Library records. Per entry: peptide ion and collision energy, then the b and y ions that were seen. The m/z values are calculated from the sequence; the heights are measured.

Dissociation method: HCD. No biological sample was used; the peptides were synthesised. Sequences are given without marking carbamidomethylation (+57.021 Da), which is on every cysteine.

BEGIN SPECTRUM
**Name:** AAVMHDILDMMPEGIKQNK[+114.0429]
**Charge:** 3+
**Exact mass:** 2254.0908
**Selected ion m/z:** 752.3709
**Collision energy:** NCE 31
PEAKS
143.081;4 "b2"
242.150;6 "b3"
261.156;14 "y1"
375.199;6 "y2"
483.739;16 "b9^2"
503.257;6 "y3"
510.249;5 "b5"
514.280;85 "y8^2"
549.260;3 "b10^2"
579.800;7 "y9^2"
625.276;15 "b6"
631.352;21 "y4"
738.360;22 "b7"
744.436;7 "y5"
801.458;30 "y6"
851.444;11 "b8"
930.500;13 "y7"
941.961;4 "y15^2"
966.471;90 "b9"
997.978;5 "b18^2"
1007.481;5 "y16^2"
1027.553;100 "y8"
1097.512;57 "b10"
1158.594;4 "y9"
1228.552;22 "b11"
1511.669;2 "b14"
END SPECTRUM

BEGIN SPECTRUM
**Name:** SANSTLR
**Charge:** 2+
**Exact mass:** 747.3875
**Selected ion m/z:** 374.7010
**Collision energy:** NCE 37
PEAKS
159.076;41 "b2"
175.119;100 "y1"
288.203;30 "y2"
389.251;22 "y3"
476.283;54 "y4"
590.326;80 "y5"
661.363;8 "y6"
END SPECTRUM

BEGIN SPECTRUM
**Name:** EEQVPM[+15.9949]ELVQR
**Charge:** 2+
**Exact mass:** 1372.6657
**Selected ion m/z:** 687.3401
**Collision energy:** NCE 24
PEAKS
175.119;4 "y1"
259.092;14 "b2"
303.178;5 "y2"
387.151;31 "b3"
396.208;1 "y6^2"
402.246;7 "y3"
444.734;23 "y7^2"
486.219;17 "b4"
494.268;3 "y8^2"
515.330;30 "y4"
558.298;5 "y9^2"
583.272;8 "b5"
622.819;5 "y10^2"
644.373;34 "y5"
730.308;19 "b6"
791.408;53 "y6"
859.350;10 "b7"
888.461;100 "y7"
972.434;8 "b8"
987.529;29 "y8"
1071.503;2 "b9"
1115.588;18 "y9"
1244.630;1 "y10"
END SPECTRUM

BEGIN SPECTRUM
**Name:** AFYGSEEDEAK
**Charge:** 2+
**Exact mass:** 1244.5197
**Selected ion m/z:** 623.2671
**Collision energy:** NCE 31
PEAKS
147.113;4 "y1"
218.150;11 "y2"
219.113;39 "b2"
347.193;7 "y3"
382.176;2 "b3"
439.198;1 "b4"
462.219;11 "y4"
514.214;12 "y9^2"
587.749;1 "y10^2"
591.262;13 "y5"
720.305;11 "y6"
807.337;30 "y7"
864.358;100 "y8"
1027.422;80 "y9"
1174.490;2 "y10"
END SPECTRUM

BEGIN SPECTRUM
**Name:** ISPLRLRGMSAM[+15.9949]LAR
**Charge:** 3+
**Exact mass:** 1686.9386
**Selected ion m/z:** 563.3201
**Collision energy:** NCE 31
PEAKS
175.119;100 "y1"
201.123;57 "b2"
246.156;6 "y2"
298.176;3 "b3"
359.240;9 "y3"
418.777;24 "b7^2"
447.288;4 "b8^2"
512.808;5 "b9^2"
556.324;9 "b10^2"
561.300;15 "y10^2"
577.313;9 "y5"
591.842;14 "b11^2"
664.345;4 "y6"
665.360;22 "b12^2"
721.902;18 "b13^2"
744.419;23 "y13^2"
757.421;37 "b14^2"
787.935;6 "y14^2"
852.407;9 "y8"
END SPECTRUM

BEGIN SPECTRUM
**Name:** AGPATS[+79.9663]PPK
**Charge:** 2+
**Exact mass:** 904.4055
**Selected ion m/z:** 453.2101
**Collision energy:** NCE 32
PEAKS
129.066;8 "b2"
147.113;9 "y1"
226.119;12 "b3"
244.166;9 "y2"
297.156;2 "b4"
340.654;1 "y6^2"
341.218;56 "y3"
389.181;100 "y7^2"
417.691;10 "y8^2"
508.217;4 "y4"
609.264;17 "y5"
680.302;38 "y6"
777.354;8 "y7"
834.376;2 "y8"
END SPECTRUM

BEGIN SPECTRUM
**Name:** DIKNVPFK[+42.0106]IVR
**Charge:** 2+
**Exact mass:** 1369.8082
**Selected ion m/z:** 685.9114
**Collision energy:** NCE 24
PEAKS
175.119;5 "y1"
357.213;7 "b3"
387.271;2 "y3"
471.256;12 "b4"
570.325;36 "b5"
571.856;53 "y9^2"
628.398;46 "y10^2"
801.498;100 "y6"
900.567;20 "y7"
1014.609;52 "y8"
1142.704;2 "y9"
1196.704;2 "b10"
END SPECTRUM

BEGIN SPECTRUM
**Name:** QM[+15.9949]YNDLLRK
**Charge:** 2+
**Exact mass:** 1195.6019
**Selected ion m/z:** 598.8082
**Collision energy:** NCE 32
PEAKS
147.113;9 "y1"
276.101;19 "b2"
303.214;25 "y2"
379.730;7 "y6^2"
416.298;23 "y3"
439.165;2 "b3"
461.261;13 "y7^2"
525.755;58 "b8^2"
529.382;60 "y4"
534.779;11 "y8^2"
644.409;40 "y5"
758.452;55 "y6"
921.515;100 "y7"
1068.551;6 "y8"
END SPECTRUM

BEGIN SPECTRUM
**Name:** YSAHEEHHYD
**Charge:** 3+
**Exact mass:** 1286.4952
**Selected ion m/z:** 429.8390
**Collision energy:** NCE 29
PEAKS
134.045;4 "y1"
251.103;7 "b2"
297.108;36 "y2"
434.167;29 "y3"
483.689;84 "y7^2"
496.204;26 "b8^2"
519.207;32 "y8^2"
562.723;100 "y9^2"
571.226;12 "y4"
700.269;12 "y5"
829.311;31 "y6"
854.343;5 "b7"
966.370;7 "y7"
END SPECTRUM

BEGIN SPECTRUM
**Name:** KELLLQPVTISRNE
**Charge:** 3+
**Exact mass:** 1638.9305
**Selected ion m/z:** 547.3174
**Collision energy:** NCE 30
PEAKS
148.060;1 "y1"
258.145;2 "b2"
299.202;4 "b5^2"
309.664;2 "y5^2"
360.188;2 "y6^2"
363.231;16 "b6^2"
371.229;5 "b3"
411.758;7 "b7^2"
418.204;3 "y3"
458.248;28 "y8^2"
484.313;22 "b4"
505.237;25 "y4"
511.816;4 "b9^2"
597.397;30 "b5"
618.321;21 "y5"
719.368;100 "y6"
725.456;56 "b6"
818.437;8 "y7"
915.489;32 "y8"
921.577;3 "b8"
1022.624;2 "b9"
END SPECTRUM

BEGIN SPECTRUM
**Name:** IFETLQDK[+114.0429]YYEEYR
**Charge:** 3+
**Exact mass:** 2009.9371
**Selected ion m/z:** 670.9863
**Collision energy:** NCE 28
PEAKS
175.119;16 "y1"
261.160;67 "b2"
338.182;40 "y2"
380.169;5 "y5^2"
390.202;13 "b3"
461.701;2 "y6^2"
467.225;35 "y3"
491.250;14 "b4"
545.282;1 "b8^2"
582.770;12 "y7^2"
596.267;66 "y4"
604.334;5 "b5"
640.283;12 "y8^2"
704.312;20 "y9^2"
732.393;3 "b6"
759.331;100 "y5"
760.854;37 "y10^2"
811.378;43 "y11^2"
875.900;61 "y12^2"
922.394;76 "y6"
949.434;59 "y13^2"
1089.557;2 "b8"
1164.532;19 "y7"
1252.621;2 "b9"
1279.559;37 "y8"
1407.618;20 "y9"
1520.702;4 "y10"
1621.749;2 "y11"
END SPECTRUM

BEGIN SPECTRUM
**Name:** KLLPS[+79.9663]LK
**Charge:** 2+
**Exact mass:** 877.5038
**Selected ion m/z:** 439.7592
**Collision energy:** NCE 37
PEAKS
147.113;100 "y1"
242.186;23 "b2"
260.197;53 "y2"
355.270;27 "b3"
524.248;7 "y4"
637.332;3 "y5"
END SPECTRUM

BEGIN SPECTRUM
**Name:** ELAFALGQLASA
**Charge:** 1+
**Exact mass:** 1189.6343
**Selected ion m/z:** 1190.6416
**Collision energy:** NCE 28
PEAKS
314.171;11 "b3"
461.239;10 "b4"
489.267;10 "y5"
532.277;44 "b5"
546.288;11 "y6"
645.361;58 "b6"
659.372;26 "y7"
702.382;21 "b7"
730.409;14 "y8"
830.441;78 "b8"
877.478;9 "y9"
943.525;100 "b9"
1014.562;38 "b10"
1101.594;37 "b11"
END SPECTRUM

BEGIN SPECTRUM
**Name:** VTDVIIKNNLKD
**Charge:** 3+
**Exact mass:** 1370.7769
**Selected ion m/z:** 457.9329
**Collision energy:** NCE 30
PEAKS
134.045;10 "y1"
201.123;34 "b2"
262.140;43 "y2"
316.150;85 "b3"
366.206;6 "y6^2"
375.224;8 "y3"
415.219;5 "b4"
422.748;16 "y7^2"
479.290;40 "y8^2"
489.267;9 "y4"
528.303;4 "b5"
528.824;43 "y9^2"
586.338;62 "y10^2"
603.310;20 "y5"
636.862;100 "y11^2"
731.405;54 "y6"
844.489;65 "y7"
957.573;36 "y8"
1056.641;6 "y9"
END SPECTRUM